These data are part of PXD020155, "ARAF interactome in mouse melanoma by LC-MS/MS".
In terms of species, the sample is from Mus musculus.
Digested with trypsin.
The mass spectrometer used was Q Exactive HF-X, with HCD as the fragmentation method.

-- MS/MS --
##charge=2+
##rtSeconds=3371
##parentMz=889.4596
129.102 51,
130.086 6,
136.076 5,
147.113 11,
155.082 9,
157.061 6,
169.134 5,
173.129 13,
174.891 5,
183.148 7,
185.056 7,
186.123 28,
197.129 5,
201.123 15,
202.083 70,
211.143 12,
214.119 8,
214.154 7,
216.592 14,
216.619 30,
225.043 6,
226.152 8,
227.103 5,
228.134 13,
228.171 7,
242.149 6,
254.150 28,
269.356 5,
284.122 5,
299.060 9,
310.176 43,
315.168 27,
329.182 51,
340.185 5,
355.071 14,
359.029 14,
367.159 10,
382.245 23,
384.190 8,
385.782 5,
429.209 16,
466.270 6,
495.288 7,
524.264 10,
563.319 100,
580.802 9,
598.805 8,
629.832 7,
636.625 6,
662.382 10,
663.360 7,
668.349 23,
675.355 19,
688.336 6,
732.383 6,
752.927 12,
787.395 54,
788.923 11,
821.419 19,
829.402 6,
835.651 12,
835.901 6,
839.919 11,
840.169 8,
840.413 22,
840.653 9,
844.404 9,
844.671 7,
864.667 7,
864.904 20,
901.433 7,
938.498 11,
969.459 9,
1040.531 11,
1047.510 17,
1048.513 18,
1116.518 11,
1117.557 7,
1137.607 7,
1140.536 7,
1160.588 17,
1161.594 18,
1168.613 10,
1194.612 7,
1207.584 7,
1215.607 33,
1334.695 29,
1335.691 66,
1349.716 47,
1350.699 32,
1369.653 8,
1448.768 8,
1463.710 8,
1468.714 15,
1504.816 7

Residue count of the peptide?
Length: 16 residues.

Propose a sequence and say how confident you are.
SNLNPDAKEFVPGVKY, very strong, 99%

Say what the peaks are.
- Y immonium, 136.076
- b2-NH3, 185.056
- b2, 202.083
- internal VPG, 254.150
- internal PDA, 284.122
- y2, 310.176
- b3, 315.168
- internal AKE, 329.182
- internal PGVK, 382.245
- b4, 429.209
- y4, 466.270
- y5, 563.319
- y6, 662.382
- y12++, 675.355
- y13++, 732.383
- y14++, 788.923
- b8, 840.413
- y8, 938.498
- b9, 969.459
- b10, 1116.518
- b11, 1215.607
- y12, 1349.716
- b13, 1369.653
- b14, 1468.714

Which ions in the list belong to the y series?
y2, y4, y5, y6, y8, y12, y13 and y14.

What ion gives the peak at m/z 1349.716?
m/z 1349.716 is due to y12, that is, the last 12 residues (PDAKEFVPGVKY), charge 1+.